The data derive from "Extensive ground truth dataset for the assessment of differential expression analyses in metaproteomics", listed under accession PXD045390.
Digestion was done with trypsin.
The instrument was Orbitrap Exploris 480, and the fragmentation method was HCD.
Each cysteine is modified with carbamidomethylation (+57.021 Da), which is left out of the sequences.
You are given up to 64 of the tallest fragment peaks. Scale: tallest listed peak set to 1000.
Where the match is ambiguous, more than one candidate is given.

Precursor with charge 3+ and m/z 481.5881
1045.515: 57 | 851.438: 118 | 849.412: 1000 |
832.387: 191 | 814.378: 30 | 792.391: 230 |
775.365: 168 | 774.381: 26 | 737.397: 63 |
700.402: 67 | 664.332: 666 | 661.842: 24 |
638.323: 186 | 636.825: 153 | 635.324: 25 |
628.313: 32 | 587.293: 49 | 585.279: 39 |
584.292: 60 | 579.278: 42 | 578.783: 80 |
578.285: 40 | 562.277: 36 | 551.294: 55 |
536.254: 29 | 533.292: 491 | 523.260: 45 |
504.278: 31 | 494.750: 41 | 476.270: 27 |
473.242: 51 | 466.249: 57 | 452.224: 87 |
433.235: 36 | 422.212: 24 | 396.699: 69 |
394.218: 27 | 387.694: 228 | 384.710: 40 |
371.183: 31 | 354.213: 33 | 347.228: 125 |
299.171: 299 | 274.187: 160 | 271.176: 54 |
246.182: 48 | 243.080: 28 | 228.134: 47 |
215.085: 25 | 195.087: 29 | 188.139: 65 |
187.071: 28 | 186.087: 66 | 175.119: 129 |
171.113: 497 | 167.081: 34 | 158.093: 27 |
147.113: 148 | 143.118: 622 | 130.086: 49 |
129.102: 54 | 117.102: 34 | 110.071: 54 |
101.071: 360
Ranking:
1) AVVQGHNVSVYNR (confidence 0.99)
Elemental formula: C62H99N21O19
Theoretical neutral mass: 1441.7426 Da
Error: -0.1 ppm
Intensity explained: 35%
Cleavages seen: 10 of 12
Protein match: RNA binding protein (RL3032, Q1MEV4)
Protein positions: 48-60
Species: Rhizobium johnstonii
Measured neutral mass: 1441.742 Da
Stretches of unproven order: A1-V2, Y11-N12
Ion assignments:
a2: 143.12
b2: 171.11
Imm-Q: 101.07
y5: 638.32
y11++: 636.83
y1: 175.12
y7: 851.44
y3: 452.22
y10-NH3++: 578.78
y6: 737.40
y9: 1045.52
y4: 551.29
Imm-H: 110.07
y10++: 587.29
y9++: 523.26
y8++: 494.75
y10-H2O++: 578.29
y11-NH3++: 628.31
b8-H2O++: 394.22
y1-NH3: 158.09
int VQGH: 422.21
Likely also present: LGQMGETVK/2 at m/z 481.75, with y1 147.11, y2 246.18, b3 299.17, y3 347.23, y4 476.27, y5 533.29, y6 664.33, y7 792.39, y8 849.41